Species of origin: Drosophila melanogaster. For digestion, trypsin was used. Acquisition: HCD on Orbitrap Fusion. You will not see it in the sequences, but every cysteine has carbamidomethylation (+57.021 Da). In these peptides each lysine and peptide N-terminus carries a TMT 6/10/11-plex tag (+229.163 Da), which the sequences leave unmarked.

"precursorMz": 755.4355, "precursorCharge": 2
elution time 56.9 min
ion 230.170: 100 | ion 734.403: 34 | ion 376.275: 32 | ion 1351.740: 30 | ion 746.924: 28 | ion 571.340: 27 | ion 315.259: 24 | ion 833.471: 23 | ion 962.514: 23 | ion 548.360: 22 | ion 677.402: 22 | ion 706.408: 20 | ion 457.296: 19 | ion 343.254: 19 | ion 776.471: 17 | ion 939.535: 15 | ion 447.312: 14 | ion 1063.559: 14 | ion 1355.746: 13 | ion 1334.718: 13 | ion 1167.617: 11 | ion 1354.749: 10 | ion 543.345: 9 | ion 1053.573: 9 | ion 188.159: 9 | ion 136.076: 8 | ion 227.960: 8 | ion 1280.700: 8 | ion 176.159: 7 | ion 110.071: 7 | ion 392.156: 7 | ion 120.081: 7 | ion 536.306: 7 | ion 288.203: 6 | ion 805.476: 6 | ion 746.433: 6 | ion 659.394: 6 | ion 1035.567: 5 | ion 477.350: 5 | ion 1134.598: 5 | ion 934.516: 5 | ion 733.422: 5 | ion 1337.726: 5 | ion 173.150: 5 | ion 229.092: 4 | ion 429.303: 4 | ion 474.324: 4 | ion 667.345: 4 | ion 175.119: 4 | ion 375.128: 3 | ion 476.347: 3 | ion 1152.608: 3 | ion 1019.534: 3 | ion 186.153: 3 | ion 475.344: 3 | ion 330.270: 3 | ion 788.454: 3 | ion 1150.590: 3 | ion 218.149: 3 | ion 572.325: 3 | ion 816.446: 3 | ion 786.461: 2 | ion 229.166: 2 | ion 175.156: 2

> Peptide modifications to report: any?
No.

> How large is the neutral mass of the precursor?
That works out to 1508.856 Da: (m/z − 1.00728) × 2.

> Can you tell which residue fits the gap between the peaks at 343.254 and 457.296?
Gap: 114.042 | Match: asparagine (N) | Residue mass: 114.043

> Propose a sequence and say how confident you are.
LNNYVETAK
How sure: 99%
Next best: none

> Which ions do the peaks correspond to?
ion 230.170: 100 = intact tag | ion 734.403: 34 = b4 | ion 376.275: 32 = y1 | ion 1351.740: 30 = unassigned | ion 746.924: 28 = p-17(2+) | ion 571.340: 27 = b3 | ion 315.259: 24 = a1 | ion 833.471: 23 = b5 | ion 962.514: 23 = b6 | ion 548.360: 22 = y3 | ion 677.402: 22 = y4 | ion 706.408: 20 = a4 | ion 457.296: 19 = b2 | ion 343.254: 19 = b1 | ion 776.471: 17 = y5 | ion 939.535: 15 = y6 | ion 447.312: 14 = y2 | ion 1063.559: 14 = b7 | ion 1355.746: 13 = unassigned | ion 1334.718: 13 = unassigned | ion 1167.617: 11 = y8 | ion 1354.749: 10 = unassigned | ion 543.345: 9 = a3 | ion 1053.573: 9 = y7 | ion 188.159: 9 = unassigned | ion 136.076: 8 = immonium Y | ion 227.960: 8 = unassigned | ion 1280.700: 8 = unassigned | ion 176.159: 7 = unassigned | ion 110.071: 7 = unassigned | ion 392.156: 7 = int NNY | ion 120.081: 7 = unassigned | ion 536.306: 7 = unassigned | ion 288.203: 6 = unassigned | ion 805.476: 6 = a5 | ion 746.433: 6 = p-18(2+) | ion 659.394: 6 = y4-18 | ion 1035.567: 5 = y7-18 | ion 477.350: 5 = unassigned | ion 1134.598: 5 = b8 | ion 934.516: 5 = a6 | ion 733.422: 5 = unassigned | ion 1337.726: 5 = unassigned | ion 173.150: 5 = unassigned | ion 229.092: 4 = int NN | ion 429.303: 4 = a2 | ion 474.324: 4 = unassigned | ion 667.345: 4 = unassigned | ion 175.119: 4 = unassigned | ion 375.128: 3 = unassigned | ion 476.347: 3 = unassigned | ion 1152.608: 3 = unassigned | ion 1019.534: 3 = unassigned | ion 186.153: 3 = unassigned | ion 475.344: 3 = unassigned | ion 330.270: 3 = unassigned | ion 788.454: 3 = unassigned | ion 1150.590: 3 = y8-17 | ion 218.149: 3 = unassigned | ion 572.325: 3 = unassigned | ion 816.446: 3 = b5-17 | ion 786.461: 2 = unassigned | ion 229.166: 2 = unassigned | ion 175.156: 2 = unassigned

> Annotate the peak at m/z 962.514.
m/z: 962.514 | Ion: b6 | Description: the first 6 residues (LNNYVE), charge 1+

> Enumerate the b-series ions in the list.
b1, b2, b3, b4, b5, b6, b7 and b8.

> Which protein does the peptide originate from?
Vitellogenin-3 (Yp3, P06607), residues 105 to 113 (other genes whose proteins hold it: 1).